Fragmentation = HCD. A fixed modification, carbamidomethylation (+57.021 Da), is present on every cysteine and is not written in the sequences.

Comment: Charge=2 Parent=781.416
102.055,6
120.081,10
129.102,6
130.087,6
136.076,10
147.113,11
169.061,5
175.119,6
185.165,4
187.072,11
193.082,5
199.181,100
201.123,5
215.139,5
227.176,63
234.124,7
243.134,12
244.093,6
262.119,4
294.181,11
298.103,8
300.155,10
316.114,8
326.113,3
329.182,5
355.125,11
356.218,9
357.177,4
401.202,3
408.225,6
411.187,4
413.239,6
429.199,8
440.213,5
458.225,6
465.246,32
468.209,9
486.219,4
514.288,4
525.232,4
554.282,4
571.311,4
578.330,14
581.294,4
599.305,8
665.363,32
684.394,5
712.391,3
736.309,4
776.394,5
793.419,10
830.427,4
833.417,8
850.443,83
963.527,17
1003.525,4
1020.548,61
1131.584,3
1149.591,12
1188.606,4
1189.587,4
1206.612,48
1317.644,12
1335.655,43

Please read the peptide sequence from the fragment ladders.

In neutral form, the 2+ precursor at m/z 781.416 has a mass of 1560.817 Da.

Reading the y ions from the C-terminus, with water plus a proton (19.018) as the start:
y1 147.113: +128.095 = K
y2 294.181: +147.068 = F
y3 408.225: +114.044 = N
y4 465.246: +57.021 = G
y5 578.330: +113.084 = L/I
y6 665.363: +87.033 = S
y7 793.419: +128.056 = Q
y8 850.443: +57.024 = G
y9 963.527: +113.084 = L/I
y10 1020.548: +57.021 = G
y11 1149.591: +129.043 = E
y12 1206.612: +57.021 = G
y13 1335.655: +129.043 = E
Intact peptide (MH+) less the final y ion: 226.17 = perhaps L/I + L/I

Beginning at a proton (1.007), read the b ions from the N-terminus:
b2 227.176: +226.169 = perhaps L/I + L/I
b3 356.218: +129.042 = E
b4 413.239: +57.021 = G
b 599.305: +186.066 = a gap, perhaps W, or A + D, or E + G
b 712.391: +113.086 = L/I

So far the sequence reads [226.169]EGEGLGQSLGNFK, with masses in place of the unread parts. Leu and Ile weigh the same, so both are written L.

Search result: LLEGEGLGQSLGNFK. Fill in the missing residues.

226.169 Da is LL, whose residues add up to 226.168.
Peptide mass: 1560.815 Da (calculated).

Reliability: very high
Matched peaks: a2 199.18; y8 850.44; b2 227.18; y10 1020.55; y12 1206.61; y13 1335.66; y4 465.25; y6 665.36; y9 963.53; y5 578.33; y11 1149.59; y13-H2O 1317.64; int LE 243.13; y2 294.18; int EG 187.07; y1 147.11; int LEG 300.16; y7 793.42; imm F 120.08; b3 356.22; b6 599.31; int EGE 316.11; int LEGE 429.20; y8-NH3 833.42; int EGE-H2O 298.10; int NF-CO 234.12; y3 408.23; y1-H2O 129.10; b4 413.24; imm E 102.06; int GEG 244.09; y1-NH3 130.09; int LE-CO 215.14; int SL 201.12; a7 684.39; int EG-H2O 169.06; y7-NH3 776.39; int QSL 329.18; y12-NH3 1189.59; a6 571.31; int GEGL 357.18; b6-H2O 581.29; y10-NH3 1003.53; int NF 262.12; y12-H2O 1188.61; y11-H2O 1131.58; b7 712.39